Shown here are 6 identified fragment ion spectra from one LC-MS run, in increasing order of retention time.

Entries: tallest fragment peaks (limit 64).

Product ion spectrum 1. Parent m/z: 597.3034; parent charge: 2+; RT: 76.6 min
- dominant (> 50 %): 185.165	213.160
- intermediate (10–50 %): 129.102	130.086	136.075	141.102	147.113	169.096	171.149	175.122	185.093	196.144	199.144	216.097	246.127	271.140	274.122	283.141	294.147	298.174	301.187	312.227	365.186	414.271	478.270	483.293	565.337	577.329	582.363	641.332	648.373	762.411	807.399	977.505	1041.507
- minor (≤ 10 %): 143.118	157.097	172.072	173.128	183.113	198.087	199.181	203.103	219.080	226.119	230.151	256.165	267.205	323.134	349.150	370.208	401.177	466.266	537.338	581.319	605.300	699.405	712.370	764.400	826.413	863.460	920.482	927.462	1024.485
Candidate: C(+57.02)LIPESTFAR (highly likely)
Annotation:
y1 175.122
a2 246.127
b2 274.122
y7 807.399
y8 920.482

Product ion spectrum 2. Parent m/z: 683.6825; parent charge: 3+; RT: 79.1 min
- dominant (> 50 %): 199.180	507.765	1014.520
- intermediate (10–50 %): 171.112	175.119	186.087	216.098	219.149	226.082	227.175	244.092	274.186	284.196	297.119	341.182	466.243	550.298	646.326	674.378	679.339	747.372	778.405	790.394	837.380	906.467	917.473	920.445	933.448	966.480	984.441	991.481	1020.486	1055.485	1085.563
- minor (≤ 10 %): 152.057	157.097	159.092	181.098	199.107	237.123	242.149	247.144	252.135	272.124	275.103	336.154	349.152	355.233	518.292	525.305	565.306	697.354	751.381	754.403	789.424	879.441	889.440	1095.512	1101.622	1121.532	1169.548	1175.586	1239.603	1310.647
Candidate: IINEPTAAALAFGM(+15.99)DKNEK (highly likely)
Annotation:
a2 199.180
b2 227.175
y4 518.292
y15++ 790.394
y7 837.380
y8-CH4SO 920.445
y8 984.441
y9-CH4SO 991.481
y9 1055.485
y11 1239.603
y12 1310.647

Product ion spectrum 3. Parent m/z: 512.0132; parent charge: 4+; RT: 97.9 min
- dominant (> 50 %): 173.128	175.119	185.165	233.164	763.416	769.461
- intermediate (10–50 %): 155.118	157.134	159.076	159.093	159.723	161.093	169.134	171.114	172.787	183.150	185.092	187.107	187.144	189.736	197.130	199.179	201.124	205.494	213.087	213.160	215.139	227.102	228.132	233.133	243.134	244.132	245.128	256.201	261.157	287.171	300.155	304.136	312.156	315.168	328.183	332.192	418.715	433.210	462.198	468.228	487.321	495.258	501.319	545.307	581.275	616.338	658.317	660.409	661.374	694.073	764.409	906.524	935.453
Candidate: RHPYFYAPELLYYANK (highly likely)
Annotation:
b3-H2O++ 187.107
y2-NH3 244.132
y2 261.157
y3-NH3 315.168
y3 332.192
b7++ 468.228
y4 495.258
b9++ 581.275
y5 658.317
b7 935.453

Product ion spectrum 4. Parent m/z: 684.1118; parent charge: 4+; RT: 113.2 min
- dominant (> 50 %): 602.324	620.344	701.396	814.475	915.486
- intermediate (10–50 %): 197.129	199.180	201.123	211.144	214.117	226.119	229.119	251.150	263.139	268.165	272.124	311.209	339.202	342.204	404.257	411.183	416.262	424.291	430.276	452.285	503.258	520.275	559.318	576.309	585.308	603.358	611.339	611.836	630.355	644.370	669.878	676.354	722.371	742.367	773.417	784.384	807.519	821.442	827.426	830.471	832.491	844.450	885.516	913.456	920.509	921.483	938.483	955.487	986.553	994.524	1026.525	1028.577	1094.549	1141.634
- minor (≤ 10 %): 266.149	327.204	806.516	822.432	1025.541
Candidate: IHC(+57.02)PTLVVVGDKDEGSPVSIAEAIAR (highly likely)
Annotation:
b2 251.150
b3 411.183
y4 430.276
y5 559.318
y6 630.355
b6 722.371
b7 821.442
y8 830.471
b8 920.509

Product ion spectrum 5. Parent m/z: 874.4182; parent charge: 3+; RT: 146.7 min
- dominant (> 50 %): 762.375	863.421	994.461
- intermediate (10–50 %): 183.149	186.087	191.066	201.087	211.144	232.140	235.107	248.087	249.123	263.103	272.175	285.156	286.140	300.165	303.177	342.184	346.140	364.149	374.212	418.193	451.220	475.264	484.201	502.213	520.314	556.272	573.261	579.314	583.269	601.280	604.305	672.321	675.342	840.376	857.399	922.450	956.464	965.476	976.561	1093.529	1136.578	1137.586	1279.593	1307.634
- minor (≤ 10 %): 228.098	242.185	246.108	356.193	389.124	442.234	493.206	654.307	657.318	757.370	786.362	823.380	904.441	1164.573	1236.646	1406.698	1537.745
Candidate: AEVSDVANAVLDGTDAVMTSAETAAGR (almost certain)
Annotation:
internal-AN 186.087
b2 201.087
y2 232.140
internal-VAN 285.156
internal-DVA 286.140
y3 303.177
internal-VANA 356.193
y4 374.212
y5 475.264
b5-H2O 484.201
b5 502.213
b6-H2O 583.269
b6 601.280
y6 604.305
b7-H2O 654.307
b7 672.321
y7 675.342
y8 762.375
b8 786.362
b9-NH3 840.376
b9 857.399
y9 863.421
b10 956.464
y10 994.461
y11 1093.529
y12 1164.573
y13 1279.593

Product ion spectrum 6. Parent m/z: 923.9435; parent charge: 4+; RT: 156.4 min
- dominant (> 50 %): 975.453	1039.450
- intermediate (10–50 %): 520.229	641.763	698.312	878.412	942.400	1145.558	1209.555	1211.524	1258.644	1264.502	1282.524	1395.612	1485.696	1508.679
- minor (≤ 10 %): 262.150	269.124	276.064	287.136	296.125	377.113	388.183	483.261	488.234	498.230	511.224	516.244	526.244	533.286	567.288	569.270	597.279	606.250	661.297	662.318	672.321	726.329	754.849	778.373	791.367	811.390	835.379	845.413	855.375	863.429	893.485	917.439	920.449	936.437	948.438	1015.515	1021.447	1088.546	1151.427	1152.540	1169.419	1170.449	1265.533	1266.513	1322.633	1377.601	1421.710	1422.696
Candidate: LIGDSGEYTC(+57.02)DALIIATGASAQYLGLPSEEAFM(+15.99)GR (highly likely)
Annotation:
internal-SAQ-H2O 269.124
internal-C(+57.02)D 276.064
internal-SAQ 287.136
internal-TC(+57.02)D 377.113
y9-H2O++ 511.224
y9++ 520.229
y4 526.244
y5-CH4SO 533.286
y5 597.279
b7 672.321
y6 726.329
y7-CH4SO 791.367
b8 835.379
y7 855.375
b9 936.437
y8 942.400
y9-CH4SO 975.453
y9-H2O 1021.447
y9 1039.450
y11-CH4SO 1145.558
y10 1152.540
y11 1209.555
y12-CH4SO 1258.644
b12-H2O 1264.502
b12 1282.524
y12 1322.633
b13-H2O 1377.601
b13 1395.612
y13-CH4SO 1421.710
y13 1485.696
b14 1508.679

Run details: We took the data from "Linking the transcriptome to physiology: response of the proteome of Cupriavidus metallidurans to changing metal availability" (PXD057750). This sample is of Cupriavidus metallidurans CH34 origin. Sample details: medium: Tris-buffered mineral salt medium with sodium gluconate. Digestion enzyme: trypsin. How were the spectra acquired? On Orbitrap Exploris 480, using HCD.